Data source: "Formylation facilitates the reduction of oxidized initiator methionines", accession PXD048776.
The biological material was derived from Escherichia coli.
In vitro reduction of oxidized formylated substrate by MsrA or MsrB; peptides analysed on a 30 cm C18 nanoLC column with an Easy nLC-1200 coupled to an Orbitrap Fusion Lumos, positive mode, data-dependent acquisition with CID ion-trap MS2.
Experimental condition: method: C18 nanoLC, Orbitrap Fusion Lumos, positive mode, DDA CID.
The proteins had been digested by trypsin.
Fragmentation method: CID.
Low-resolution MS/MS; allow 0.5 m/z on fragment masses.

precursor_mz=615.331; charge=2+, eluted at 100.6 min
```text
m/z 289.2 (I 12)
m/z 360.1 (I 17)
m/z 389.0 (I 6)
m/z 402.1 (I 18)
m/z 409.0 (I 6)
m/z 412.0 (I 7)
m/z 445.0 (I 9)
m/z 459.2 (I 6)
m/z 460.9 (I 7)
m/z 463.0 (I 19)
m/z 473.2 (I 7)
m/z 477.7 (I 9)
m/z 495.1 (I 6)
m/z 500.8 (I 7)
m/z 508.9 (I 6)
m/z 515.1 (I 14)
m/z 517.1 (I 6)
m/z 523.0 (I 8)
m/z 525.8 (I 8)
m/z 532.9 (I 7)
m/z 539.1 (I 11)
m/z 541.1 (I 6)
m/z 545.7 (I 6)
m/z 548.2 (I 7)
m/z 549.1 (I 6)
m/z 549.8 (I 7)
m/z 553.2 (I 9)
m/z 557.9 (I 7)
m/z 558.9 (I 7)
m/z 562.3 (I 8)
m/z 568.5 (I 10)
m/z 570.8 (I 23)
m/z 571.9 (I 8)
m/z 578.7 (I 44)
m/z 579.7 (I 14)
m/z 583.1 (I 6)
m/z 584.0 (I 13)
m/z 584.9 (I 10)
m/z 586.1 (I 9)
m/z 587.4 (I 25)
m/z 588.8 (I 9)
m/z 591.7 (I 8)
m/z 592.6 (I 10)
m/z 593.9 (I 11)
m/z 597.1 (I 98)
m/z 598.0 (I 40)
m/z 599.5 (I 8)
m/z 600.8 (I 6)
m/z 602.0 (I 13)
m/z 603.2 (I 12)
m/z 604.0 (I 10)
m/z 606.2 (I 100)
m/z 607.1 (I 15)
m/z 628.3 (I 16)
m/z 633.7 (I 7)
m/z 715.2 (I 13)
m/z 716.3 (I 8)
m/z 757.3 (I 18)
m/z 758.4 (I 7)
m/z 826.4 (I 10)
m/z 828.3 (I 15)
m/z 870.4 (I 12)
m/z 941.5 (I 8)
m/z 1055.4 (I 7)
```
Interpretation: [Acetyl]-MDALELLINR
Probability: 99%
Modified residues: acetylation on the N-terminus
Molecular formula: C53H92N14O17S
Theoretical neutral mass: 1228.6486 Da
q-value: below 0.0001
From protein: Putative NAD(P)H nitroreductase YdjA (ydjA, P0ACY2)
Position in protein: 1-10
Fragment annotation: 289.2 = y2 | 360.1 = b3 | 402.1 = y3 | 473.2 = b4 | 602.0 = b5 | 606.2 = prec-18(2+) | 628.3 = y5 | 715.2 = b6 | 757.3 = y6 | 758.4 = y6+i | 828.3 = b7 | 870.4 = y7 | 941.5 = y8 | 1055.4 = b9